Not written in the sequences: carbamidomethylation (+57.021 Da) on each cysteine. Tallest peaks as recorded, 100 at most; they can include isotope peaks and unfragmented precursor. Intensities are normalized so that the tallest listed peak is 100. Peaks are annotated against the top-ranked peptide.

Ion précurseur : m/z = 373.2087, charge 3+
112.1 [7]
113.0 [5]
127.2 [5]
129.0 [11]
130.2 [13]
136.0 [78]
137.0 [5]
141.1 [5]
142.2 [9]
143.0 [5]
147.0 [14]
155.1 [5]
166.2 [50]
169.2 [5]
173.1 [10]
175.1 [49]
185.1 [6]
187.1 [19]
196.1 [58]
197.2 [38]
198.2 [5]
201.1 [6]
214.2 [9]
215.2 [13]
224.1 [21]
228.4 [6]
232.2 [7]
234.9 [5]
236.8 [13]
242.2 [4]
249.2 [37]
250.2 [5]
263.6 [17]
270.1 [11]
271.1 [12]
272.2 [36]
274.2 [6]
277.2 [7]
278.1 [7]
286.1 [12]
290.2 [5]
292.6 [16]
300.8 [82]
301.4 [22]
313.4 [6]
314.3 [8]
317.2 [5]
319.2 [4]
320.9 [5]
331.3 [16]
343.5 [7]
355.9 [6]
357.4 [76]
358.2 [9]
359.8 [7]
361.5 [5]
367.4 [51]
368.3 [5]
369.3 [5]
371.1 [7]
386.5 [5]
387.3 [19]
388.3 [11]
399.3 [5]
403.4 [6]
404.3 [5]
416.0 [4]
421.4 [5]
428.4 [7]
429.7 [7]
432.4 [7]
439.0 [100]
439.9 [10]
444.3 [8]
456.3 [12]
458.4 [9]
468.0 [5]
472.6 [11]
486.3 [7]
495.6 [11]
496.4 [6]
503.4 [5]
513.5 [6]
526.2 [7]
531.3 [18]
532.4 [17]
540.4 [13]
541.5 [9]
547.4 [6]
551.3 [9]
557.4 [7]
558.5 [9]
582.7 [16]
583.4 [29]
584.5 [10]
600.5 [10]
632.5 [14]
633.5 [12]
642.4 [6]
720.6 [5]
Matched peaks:
y1 +R	175.1
y2 +R	331.3
y2(2+)	166.2
y4(2+) +PD	272.2
y5 +G	600.5
y5(2+)	300.8
y6(2+) +I	357.4
y7(2+) +Y	439.0
y8(2+) +L	495.6
b2 +QL	242.2
b8(2+)	472.6
b3-H2O	387.3
a2	214.2
b2-H2O or y3(2+)	224.1
precursor-H2O(3+)	367.4
imm Y	136.0
Proposed peptide: QLYIGPDRR
Conf.: 0.99
Mods: none
Calculated monoisotopic mass: 1116.6040 Da
Mass error: +0.2 ppm
Cleavages seen: 7 of 8
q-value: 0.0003
Protein: Citrate synthase (gltA, A0A1S1NWJ6)
Protein positions: 412-420
Order not shown by the fragments: P6-D7

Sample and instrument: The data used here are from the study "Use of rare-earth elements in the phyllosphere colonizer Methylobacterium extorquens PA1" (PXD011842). The biological source of the sample is Methylorubrum extorquens PA1. Sample details: strain: PA1; material: bacterial cells. Cleavage enzyme: trypsin. Instrument and fragmentation method: Orbitrap Fusion, HCD. Fragment m/z values are accurate only to about 0.5.